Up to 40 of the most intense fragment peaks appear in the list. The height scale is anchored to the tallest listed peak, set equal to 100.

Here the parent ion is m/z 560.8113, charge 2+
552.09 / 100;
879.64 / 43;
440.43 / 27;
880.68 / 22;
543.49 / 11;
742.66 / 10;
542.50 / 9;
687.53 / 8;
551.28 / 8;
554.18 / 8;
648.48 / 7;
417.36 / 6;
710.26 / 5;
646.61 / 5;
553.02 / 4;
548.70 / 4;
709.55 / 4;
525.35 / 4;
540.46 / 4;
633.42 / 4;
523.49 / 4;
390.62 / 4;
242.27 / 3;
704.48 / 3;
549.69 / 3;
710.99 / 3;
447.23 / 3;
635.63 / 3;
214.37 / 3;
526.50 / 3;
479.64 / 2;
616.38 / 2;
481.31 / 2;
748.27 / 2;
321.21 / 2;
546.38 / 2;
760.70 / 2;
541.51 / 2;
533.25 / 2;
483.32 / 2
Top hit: QIPFAFLER [more likely than not, 80%]
Interpreted peaks: y3 at 417.36 | y7 at 879.64 | y7^2 at 440.43 | b2 at 242.27 | b6 at 704.48 | y4-H2O at 546.38 | b3-H2O at 321.21 | b5-NH3 at 540.46 | b6-NH3 at 687.53 | a2 at 214.37 | parent-H2O^2 at 552.09 | y7 isotope at 880.68

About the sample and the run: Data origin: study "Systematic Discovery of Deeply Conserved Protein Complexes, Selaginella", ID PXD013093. Biological source: Selaginella moellendorffii. Sample details: run type: fraction series; material: green tissue; extract: native protein extract, size exclusion chromatography; fraction: SEC fraction 03. Protease used: trypsin. The measurements were made on Orbitrap Fusion Lumos. Expect fragment mass errors of up to 0.5 m/z.